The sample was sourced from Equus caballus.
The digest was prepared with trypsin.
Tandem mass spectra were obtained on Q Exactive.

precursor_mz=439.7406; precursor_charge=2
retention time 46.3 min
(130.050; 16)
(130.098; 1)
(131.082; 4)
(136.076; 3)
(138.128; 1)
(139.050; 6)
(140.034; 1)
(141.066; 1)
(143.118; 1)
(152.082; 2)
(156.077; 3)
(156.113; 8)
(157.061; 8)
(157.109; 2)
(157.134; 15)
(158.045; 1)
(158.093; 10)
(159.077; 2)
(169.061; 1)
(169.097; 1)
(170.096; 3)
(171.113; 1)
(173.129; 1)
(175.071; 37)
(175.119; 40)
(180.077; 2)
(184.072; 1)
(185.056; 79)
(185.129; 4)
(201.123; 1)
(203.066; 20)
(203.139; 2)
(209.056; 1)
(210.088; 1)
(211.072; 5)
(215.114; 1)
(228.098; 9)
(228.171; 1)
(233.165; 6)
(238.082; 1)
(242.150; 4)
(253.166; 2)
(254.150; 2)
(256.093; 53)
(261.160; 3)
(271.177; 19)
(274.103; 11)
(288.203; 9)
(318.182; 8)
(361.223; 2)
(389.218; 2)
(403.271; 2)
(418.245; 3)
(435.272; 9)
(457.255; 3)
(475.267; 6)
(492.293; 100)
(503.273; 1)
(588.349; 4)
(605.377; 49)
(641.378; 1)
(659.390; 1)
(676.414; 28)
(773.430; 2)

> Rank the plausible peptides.
#1 DSALGFLR (confidence 0.99)

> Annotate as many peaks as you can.
internal SA-CO 131.082, internal SA-H2O 141.066, internal LG-CO 143.118, y1-H2O 157.109, internal AL-CO 157.134, y1-NH3 158.093, internal SA 159.077, internal LG 171.113, a2 175.071, y1 175.119, b2-H2O 185.056, internal AL 185.129, b2 203.066, internal FL-CO 233.165, internal ALG 242.150, b3-H2O 256.093, internal FL 261.160, y2-NH3 271.177, b3 274.103, y2 288.203, internal LGF 318.182, internal ALGF 389.218, y3-NH3 418.245, y3 435.272, y4-NH3 475.267, y4 492.293, y5-NH3 588.349, y5 605.377, y6-NH3 659.390, y6 676.414

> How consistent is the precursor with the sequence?
Using the theoretical m/z of 439.7402, one obtains an error of +1.0 ppm.

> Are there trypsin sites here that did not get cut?
No.

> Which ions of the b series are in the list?
b2 and b3.

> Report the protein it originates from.
Serotransferrin (TF, P27425), residues 318 to 325; it is shared, with other genes numbering 1.